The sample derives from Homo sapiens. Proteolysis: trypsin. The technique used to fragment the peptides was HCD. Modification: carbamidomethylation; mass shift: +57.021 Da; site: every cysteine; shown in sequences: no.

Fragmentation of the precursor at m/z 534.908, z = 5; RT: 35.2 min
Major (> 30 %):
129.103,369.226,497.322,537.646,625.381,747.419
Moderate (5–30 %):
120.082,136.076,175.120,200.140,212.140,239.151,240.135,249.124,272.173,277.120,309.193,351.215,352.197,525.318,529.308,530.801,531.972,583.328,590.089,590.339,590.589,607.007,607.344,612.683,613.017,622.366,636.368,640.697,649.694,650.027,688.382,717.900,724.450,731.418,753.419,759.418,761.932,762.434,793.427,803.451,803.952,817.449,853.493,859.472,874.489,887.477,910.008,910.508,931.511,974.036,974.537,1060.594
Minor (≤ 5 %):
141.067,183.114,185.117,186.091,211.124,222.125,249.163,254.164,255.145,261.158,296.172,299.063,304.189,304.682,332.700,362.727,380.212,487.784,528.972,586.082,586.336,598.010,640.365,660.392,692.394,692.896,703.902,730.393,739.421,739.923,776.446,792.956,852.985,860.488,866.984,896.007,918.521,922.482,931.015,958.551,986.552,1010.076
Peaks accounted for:
* 136.076 = imm. Y
* 175.120 = y1
* 185.117 = y3^2
* 186.091 = b3
* 249.163 = y4^2
* 254.164 = y2-H2O
* 255.145 = y2-NH3
* 272.173 = y2
* 296.172 = b4-H2O
* 304.682 = y5-NH3^2
* 332.700 = b7^2
* 351.215 = y3-H2O
* 352.197 = y3-NH3
* 362.727 = y6^2
* 369.226 = y3
* 497.322 = y4
* 528.972 = b16^3
* 529.308 = b16^3 isotope
* 530.801 = b11^2
* 537.646 = y14^3
* 583.328 = b17^3
* 607.007 = b18^3
* 607.344 = b18^3 isotope
* 625.381 = y5
* 649.694 = b19^3
* 650.027 = b19^3 isotope
* 692.394 = y12^2
* 692.896 = b14^2
* 724.450 = y6
* 761.932 = y13-NH3^2
* 762.434 = y13-NH3^2 isotope
* 792.956 = b16^2
* 874.489 = b17^2
* 910.008 = b18^2
* 910.508 = b18^2 isotope
* 974.036 = b19^2
* 974.537 = b19^2 isotope
* 1060.594 = b11
Candidate peptides:
#1 GGAKPPRPALDARPSLYAQVQKPPR [99%]
PTMs: none; Chemical formula: C119H196N38O32; Calculated mass: 2669.4878 Da; Intensity explained: 47%; Bond coverage: 14 of 24; Observed mass: 2669.504 Da